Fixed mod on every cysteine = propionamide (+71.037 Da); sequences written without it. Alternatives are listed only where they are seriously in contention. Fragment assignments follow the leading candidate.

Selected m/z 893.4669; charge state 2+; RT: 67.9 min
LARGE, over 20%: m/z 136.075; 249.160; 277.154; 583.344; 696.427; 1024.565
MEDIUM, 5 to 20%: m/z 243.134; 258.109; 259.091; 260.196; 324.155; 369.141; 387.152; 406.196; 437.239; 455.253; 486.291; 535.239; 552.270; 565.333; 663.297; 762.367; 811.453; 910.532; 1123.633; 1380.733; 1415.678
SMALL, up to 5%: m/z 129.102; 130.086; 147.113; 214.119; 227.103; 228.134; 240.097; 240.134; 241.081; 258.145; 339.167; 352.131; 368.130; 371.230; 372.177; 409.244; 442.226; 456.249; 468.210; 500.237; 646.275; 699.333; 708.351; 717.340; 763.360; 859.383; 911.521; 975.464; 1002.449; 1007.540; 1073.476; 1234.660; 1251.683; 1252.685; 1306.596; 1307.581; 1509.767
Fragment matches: y_1 = 147.113 | y_2 = 260.196 | y_4 = 486.291 | y_5 = 583.344 | y_6 = 696.427 | y_7 = 811.453 | y_9 = 1024.565 | y_10 = 1123.633 | y_11 = 1251.683 | y_12 = 1380.733 | y_13 = 1509.767 | b_2 = 277.154 | b_3 = 406.196 | b_4 = 535.239 | b_5 = 663.297 | b_6 = 762.367 | y_1-18 = 129.102 | y_1-17 = 130.086 | y_3-18 = 371.230 | y_5-18 = 565.333 | y_9-17 = 1007.540 | y_11-17 = 1234.660 | b_5-17 = 646.275 | b_7-17 = 859.383 | b_9-17 = 1073.476 | a_2 = 249.160 | int. VN = 214.119 | int. PE = 227.103 | int. QV = 228.134 | int. EQ-18 = 240.097 | int. EE-18 = 241.081 | int. LE = 243.134 | int. EQ = 258.109 | int. EE = 259.091 | int. PPE = 324.155 | int. EEQ-18 = 369.141 | int. LEE = 372.177 | int. EEQ = 387.152 | int. LPPE = 437.239 | int. NVDL = 442.226 | int. LEEQ = 500.237 | Y immonium = 136.075 | y_11 13C = 1252.685
Call: YLEEQVNVDLPPEIK
Confidence: 0.99
Close rivals: -
PTMs: none | Chemical formula: C81H128N18O27 | Share of listed intensity explained: 86% | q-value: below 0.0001 | Species: Bos taurus | Order taken from the database: Y1-L2, N7-V8, P12-E13

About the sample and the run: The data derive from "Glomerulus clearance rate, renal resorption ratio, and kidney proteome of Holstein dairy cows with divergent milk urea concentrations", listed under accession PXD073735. The sample originates from Bos taurus. Conditions of this sample: strain: German Holstein; material: kidney cortex and medulla; medium: total mixed ration, 15% crude protein. Proteins were subjected to digestion with trypsin. The mass spectrometer used for acquisition was Q Exactive HF.